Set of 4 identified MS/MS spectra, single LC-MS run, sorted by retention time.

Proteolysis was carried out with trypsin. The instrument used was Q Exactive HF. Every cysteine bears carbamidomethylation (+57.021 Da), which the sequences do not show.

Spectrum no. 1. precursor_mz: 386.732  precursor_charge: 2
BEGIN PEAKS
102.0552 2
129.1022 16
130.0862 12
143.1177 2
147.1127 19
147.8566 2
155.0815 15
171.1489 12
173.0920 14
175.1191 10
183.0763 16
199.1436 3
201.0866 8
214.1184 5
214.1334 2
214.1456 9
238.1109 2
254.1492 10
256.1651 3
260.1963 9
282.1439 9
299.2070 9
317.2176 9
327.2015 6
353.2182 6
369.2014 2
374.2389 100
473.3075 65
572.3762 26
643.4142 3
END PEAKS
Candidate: EAVVNLK
Estimated probability: 95%
Elemental formula: C34H61N9O11; Cleavages seen: 6 of 6; Neutral mass: 771.449 Da
Fragment assignments:
147.1127: y1
260.1963: y2
374.2389: y3
473.3075: y4
572.3762: y5
643.4142: y6
201.0866: b2
129.1022: y1-H2O
130.0862: y1-NH3
183.0763: b2-H2O
282.1439: b3-H2O
102.0552: a1
173.0920: a2
171.1489: VV-CO internal
199.1436: VV internal
214.1184: VN internal
327.2015: VNL internal

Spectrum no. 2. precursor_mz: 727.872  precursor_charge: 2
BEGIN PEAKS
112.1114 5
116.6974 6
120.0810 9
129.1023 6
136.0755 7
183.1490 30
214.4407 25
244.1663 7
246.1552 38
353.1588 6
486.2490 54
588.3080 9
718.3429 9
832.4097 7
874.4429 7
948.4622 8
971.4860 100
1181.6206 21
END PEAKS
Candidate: WSPLPTNAGAVDAR
Estimated probability: 90%
Elemental formula: C64H99N19O20; Cleavages seen: 5 of 13; Neutral mass: 1453.729 Da
Fragment assignments:
246.1552: y2
588.3080: y6
874.4429: y9
971.4860: y10
486.2490: y10²⁺
1181.6206: y12
353.1588: b3-H2O

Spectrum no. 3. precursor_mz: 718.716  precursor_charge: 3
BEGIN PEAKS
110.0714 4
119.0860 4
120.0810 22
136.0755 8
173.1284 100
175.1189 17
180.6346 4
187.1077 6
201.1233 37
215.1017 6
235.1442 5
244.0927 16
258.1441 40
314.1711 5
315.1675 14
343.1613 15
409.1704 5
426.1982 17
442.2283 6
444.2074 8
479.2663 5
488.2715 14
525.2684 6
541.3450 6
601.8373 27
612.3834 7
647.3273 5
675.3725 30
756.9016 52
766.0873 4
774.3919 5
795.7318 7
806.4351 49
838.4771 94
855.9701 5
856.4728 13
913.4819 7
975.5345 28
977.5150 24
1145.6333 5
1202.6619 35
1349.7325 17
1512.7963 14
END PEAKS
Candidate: SIGADVVYFGGLHPEAGPLVR
Estimated probability: 99%
Elemental formula: C99H152N26O28; Cleavages seen: 14 of 20; Neutral mass: 2153.126 Da
Fragment assignments:
175.1189: y1
541.3450: y5
612.3834: y6
838.4771: y8
975.5345: y9
488.2715: y9²⁺
1145.6333: y11
1202.6619: y12
601.8373: y12²⁺
1349.7325: y13
675.3725: y13²⁺
1512.7963: y14
756.9016: y14²⁺
806.4351: y15²⁺
855.9701: y16²⁺
913.4819: y17²⁺
977.5150: y19²⁺
201.1233: b2
258.1441: b3
444.2074: b5
479.2663: y9-H2O²⁺
426.1982: b5-H2O
525.2684: b6-H2O
173.1284: a2
187.1077: DV-CO internal
215.1017: DV internal
244.0927: GAD internal
314.1711: DVV internal
343.1613: GADV internal
110.0714: imm(H)
120.0810: imm(F)
136.0755: imm(Y)

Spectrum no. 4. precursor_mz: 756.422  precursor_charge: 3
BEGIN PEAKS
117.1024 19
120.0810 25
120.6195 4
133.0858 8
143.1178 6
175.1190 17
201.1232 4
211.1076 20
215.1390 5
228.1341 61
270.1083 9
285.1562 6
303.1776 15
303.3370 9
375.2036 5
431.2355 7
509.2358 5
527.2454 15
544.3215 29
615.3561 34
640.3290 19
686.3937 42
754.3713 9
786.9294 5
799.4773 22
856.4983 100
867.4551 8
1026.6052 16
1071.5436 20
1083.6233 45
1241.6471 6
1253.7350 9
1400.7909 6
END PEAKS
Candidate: VQPGDSVAIFGLGGIGLAAIQGAR
Estimated probability: 99%
Elemental formula: C101H167N29O30; Cleavages seen: 15 of 23; Neutral mass: 2266.244 Da
Fragment assignments:
175.1190: y1
303.1776: y3
431.2355: y4
544.3215: y5
615.3561: y6
686.3937: y7
799.4773: y8
856.4983: y9
1026.6052: y11
1083.6233: y12
1253.7350: y14
1400.7909: y15
228.1341: b2
754.3713: b8
867.4551: b9
1071.5436: b11
1241.6471: b13
211.1076: b2-NH3
270.1083: PGD internal
285.1562: GLGG internal
375.2036: FGLG internal
527.2454: PGDSVA internal
120.0810: imm(F)